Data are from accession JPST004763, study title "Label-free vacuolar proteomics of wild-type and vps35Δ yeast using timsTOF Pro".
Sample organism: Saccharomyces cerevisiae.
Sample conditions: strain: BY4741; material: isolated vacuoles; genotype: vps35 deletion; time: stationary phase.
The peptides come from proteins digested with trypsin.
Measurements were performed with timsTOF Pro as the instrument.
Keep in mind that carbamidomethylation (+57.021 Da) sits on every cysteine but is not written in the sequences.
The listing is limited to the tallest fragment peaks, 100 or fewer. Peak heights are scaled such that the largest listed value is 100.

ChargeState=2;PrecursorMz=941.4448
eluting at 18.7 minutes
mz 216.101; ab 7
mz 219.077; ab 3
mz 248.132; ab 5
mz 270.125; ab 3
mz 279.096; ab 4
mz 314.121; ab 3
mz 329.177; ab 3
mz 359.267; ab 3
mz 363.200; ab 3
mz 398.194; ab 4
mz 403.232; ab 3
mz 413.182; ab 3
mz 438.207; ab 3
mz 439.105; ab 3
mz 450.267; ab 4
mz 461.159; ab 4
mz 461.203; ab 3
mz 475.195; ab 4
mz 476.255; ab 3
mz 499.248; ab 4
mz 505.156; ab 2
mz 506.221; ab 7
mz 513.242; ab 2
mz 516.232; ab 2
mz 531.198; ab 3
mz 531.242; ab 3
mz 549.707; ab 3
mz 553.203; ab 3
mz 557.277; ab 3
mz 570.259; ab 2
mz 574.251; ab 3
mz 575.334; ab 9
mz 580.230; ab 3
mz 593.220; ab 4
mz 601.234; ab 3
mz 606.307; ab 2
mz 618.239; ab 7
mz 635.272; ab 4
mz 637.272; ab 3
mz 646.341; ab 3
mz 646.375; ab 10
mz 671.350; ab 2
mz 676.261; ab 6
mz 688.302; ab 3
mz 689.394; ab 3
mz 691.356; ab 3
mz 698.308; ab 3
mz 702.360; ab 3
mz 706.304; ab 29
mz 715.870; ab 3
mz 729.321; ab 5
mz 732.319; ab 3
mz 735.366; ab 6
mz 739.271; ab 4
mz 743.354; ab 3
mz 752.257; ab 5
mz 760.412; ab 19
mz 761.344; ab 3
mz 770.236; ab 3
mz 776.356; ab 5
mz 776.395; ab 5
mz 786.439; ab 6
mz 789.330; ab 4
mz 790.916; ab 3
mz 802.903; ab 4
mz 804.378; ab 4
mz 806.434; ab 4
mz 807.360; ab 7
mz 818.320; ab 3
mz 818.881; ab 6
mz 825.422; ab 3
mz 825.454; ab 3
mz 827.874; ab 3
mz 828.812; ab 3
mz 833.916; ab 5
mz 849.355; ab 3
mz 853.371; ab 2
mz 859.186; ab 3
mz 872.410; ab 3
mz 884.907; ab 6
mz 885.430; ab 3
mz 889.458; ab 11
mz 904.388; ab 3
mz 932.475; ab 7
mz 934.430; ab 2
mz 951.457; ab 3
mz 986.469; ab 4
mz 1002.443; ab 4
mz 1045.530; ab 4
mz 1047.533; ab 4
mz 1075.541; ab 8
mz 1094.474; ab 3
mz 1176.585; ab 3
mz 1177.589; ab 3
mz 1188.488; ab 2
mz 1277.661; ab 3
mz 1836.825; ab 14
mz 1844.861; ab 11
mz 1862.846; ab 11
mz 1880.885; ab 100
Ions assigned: y3 359.267 | a3 363.200 | b4 506.221 | y5 575.334 | b5-NH3 618.239 | b5 635.272 | y6 646.375 | b6-H2O 688.302 | b6 706.304 | y7 760.412 | b7-H2O 789.330 | b7 807.360 | y14-H2O(2+) 818.881 | y14(2+) 827.874 | y15(2+) 884.907 | y8 889.458 | y9 1075.541 | y10 1176.585 | y10 M+1 1177.589
ID: LNYDEATWENATDIVK - almost certain, 99%
Monoisotopic mass: 1880.8792 Da
Protein: Chromo domain-containing protein 1 (CHD1, P32657)
Location: 314-329
Taxon: Saccharomyces cerevisiae
Observed mass: 1880.875 Da